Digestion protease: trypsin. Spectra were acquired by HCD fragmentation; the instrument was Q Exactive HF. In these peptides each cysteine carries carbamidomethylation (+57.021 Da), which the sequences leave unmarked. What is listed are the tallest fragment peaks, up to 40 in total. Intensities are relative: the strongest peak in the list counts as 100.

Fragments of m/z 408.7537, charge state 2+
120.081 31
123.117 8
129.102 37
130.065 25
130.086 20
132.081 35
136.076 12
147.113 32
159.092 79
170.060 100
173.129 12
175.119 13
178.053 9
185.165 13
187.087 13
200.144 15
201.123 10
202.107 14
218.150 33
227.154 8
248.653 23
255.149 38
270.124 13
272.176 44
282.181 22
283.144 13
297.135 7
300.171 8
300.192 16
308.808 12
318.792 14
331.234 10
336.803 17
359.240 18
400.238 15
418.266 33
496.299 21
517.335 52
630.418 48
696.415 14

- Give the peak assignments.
  y1+ 147.11, y2+ 218.15, y3+ 331.23, y4+ 418.27, y5+ 517.34, y6+ 630.42, b2+ 300.17, y1-H2O+ 129.10, y1-NH3+ 130.09, y2-NH3+ 201.12, a2+ 272.18, p-NH3++ 400.24, internal-LVS-H2O 282.18, internal-LVS 300.19, immonium W 159.09

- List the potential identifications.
  WLVSLAK
Chance of being right: 0.99